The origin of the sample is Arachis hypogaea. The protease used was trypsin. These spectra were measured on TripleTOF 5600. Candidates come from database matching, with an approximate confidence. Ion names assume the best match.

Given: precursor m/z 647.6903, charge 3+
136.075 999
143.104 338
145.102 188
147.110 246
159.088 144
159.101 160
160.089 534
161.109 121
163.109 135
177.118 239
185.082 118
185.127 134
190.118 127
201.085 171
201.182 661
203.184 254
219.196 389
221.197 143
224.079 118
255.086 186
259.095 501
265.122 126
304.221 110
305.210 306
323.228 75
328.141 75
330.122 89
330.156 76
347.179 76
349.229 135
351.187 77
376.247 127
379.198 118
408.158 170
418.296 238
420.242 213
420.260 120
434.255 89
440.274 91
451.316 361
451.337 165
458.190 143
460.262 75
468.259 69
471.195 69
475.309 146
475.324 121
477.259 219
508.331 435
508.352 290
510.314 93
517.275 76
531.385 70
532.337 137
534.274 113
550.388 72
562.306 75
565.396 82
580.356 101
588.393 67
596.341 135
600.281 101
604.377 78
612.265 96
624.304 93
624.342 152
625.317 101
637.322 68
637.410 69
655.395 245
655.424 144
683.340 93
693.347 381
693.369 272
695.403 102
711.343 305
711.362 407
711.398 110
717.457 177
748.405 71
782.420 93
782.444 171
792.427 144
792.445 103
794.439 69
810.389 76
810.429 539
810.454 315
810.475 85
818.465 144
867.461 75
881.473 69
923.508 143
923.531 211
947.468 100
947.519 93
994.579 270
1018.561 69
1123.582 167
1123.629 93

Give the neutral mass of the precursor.
1940.049 Da = 3 × (m/z − 1.00728).

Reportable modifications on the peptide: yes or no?
Yes, this peptide carries an iTRAQ 8-plex tag on the N-terminus and an iTRAQ 8-plex tag on K12.

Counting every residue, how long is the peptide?
The peptide is 12 residues long.

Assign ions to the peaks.
y1 at 451.32; y2 at 508.33; y4 at 818.47; y5 at 947.52; y6 at 1018.56; b1 at 420.24; b2 at 477.26; b3 at 624.34; b4 at 711.36; b5 at 810.43; b6 at 923.51; b8 at 1123.58; b4-18 at 693.35; b5-18 at 792.43; a3 at 596.34; immonium Y at 136.08; tag ion at 305.21

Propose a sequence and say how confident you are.
1. [iTRAQ8plex]-DGFSVIAEYFGK[iTRAQ8plex] | 0.99

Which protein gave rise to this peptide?
Vacuolar protein sorting-associated protein 11 homolog (Ahy_A02g006981, A0A445EBG8), residues 1033 to 1044; number of other genes with the same peptide: 1.

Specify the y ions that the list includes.
y1, y2, y4, y5 and y6.